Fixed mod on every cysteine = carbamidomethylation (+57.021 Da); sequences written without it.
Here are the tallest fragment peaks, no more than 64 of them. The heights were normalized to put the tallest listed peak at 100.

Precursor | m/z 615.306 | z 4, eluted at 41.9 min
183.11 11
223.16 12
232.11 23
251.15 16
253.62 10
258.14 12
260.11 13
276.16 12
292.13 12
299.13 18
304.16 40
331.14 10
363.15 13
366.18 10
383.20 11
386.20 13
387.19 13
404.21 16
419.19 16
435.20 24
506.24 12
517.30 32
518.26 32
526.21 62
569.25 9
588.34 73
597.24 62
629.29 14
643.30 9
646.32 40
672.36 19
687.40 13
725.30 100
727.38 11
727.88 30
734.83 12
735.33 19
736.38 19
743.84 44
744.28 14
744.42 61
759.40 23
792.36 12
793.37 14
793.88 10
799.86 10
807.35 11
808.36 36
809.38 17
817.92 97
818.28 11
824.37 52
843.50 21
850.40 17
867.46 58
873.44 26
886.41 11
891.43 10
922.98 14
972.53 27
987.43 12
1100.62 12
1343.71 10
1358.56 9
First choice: HIDCAQVYQNEKEVGVALQEK
Probability correct: 99%
Formula: C105H168N30O36S; Cleavages seen: 17 of 20; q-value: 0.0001; Protein's organism: Mus musculus; Measured neutral mass: 2457.195 Da; Order taken from the database: H1-I2, N10-E11, E20-K21
Fragment ions: [(223.16, "a2"), (251.15, "b2"), (258.14, "y2-H2O"), (276.16, "y2"), (292.13, "internal YQ"), (299.13, "b5++"), (363.15, "b6++"), (366.18, "b3"), (386.20, "y3-H2O"), (387.19, "y3-NH3"), (404.21, "y3"), (517.30, "y4"), (526.21, "b4"), (569.25, "a5"), (588.34, "y5"), (597.24, "b5"), (672.36, "y12++"), (687.40, "y6"), (725.30, "b6"), (727.38, "y13-H2O++"), (727.88, "y13-NH3++"), (734.83, "b12-H2O++"), (735.33, "b12-NH3++"), (736.38, "y13++"), (743.84, "b12++"), (744.42, "y7"), (799.86, "b13-NH3++"), (807.35, "b7-NH3"), (808.36, "b13++"), (817.92, "y14++"), (824.37, "b7"), (843.50, "y8"), (867.46, "y15++"), (886.41, "b15++"), (922.98, "y16-NH3++"), (972.53, "y9"), (987.43, "b8"), (1100.62, "y10"), (1343.71, "y12"), (1358.56, "b11")]

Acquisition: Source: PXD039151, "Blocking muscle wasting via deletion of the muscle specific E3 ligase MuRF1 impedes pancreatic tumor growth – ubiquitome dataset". Taxonomy: Mus musculus. Conditions of this sample: material: tibialis anterior muscle (pooled); extract: diGly (K-ε-GG) ubiquitin remnant peptide enrichment. Protease: trypsin. Setup: Orbitrap Fusion Lumos, HCD.